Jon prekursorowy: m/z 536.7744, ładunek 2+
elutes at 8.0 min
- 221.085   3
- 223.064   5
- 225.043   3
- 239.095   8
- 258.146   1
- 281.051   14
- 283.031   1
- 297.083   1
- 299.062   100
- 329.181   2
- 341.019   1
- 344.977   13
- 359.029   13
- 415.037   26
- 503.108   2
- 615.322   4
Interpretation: K[+72.0211]GAEPSGGAAR
Conf.: tentative, 40%
Neutral mass: 1071.534 Da
Peaks accounted for:
mz,ion
258.146,b2
329.181,b3
615.322,y7

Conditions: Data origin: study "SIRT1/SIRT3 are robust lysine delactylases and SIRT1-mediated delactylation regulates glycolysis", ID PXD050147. Organism of origin: Homo sapiens. Proteolysis was carried out with trypsin. Measured on Q Exactive HF (HCD).